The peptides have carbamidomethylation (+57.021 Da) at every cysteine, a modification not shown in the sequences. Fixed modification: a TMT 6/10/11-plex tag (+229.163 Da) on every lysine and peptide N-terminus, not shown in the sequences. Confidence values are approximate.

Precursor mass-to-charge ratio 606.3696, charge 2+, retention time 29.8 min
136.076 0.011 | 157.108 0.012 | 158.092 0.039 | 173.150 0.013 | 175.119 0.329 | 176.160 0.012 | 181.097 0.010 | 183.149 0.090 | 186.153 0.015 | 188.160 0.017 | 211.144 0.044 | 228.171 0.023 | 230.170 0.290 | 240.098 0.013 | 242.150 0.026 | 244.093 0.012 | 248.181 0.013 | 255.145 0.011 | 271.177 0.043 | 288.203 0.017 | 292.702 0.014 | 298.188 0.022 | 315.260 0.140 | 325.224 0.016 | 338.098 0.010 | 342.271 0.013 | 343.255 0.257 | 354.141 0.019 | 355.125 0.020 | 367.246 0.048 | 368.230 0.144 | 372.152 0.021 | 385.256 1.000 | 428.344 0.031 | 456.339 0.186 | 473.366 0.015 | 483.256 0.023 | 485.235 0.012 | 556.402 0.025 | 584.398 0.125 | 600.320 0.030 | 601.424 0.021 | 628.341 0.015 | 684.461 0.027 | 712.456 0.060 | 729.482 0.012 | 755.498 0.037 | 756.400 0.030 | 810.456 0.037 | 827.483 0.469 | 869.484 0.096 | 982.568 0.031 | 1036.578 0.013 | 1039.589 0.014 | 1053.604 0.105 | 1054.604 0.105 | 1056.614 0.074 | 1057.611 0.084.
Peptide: IIQQDPLR
Certainty: 99%
Competing matches: n/a
Mods: only the fixed ones
Calculated monoisotopic mass: 1210.7237 Da
Share of listed intensity explained: 82%
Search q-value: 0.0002
Source protein: Arachidonate--CoA ligase (Slc27a4, A6JTS4)
Protein positions: 451-458
Taxon: Rattus norvegicus
Residues the ladder does not order: none
Peak labels:
* 157.108 = y1-H2O
* 158.092 = y1-NH3
* 175.119 = y1
* 183.149 = int PL-CO
* 211.144 = int PL
* 230.170 = whole tag
* 242.150 = int IQ
* 244.093 = int QD
* 271.177 = y2-NH3
* 288.203 = y2
* 315.260 = a1
* 343.255 = b1
* 367.246 = y3-H2O
* 368.230 = y3-NH3
* 372.152 = int QQD
* 385.256 = y3
* 428.344 = a2
* 456.339 = b2
* 483.256 = y4-NH3
* 485.235 = int IQQD
* 556.402 = a3
* 584.398 = b3
* 628.341 = y5
* 684.461 = a4
* 712.456 = b4
* 756.400 = y6
* 810.456 = b5-NH3
* 827.483 = b5
* 869.484 = y7

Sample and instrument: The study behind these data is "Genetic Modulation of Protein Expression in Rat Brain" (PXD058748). organism=Rattus norvegicus. Sample conditions: material: whole brain. Digestion was done with trypsin. Acquisition: HCD on Orbitrap Fusion.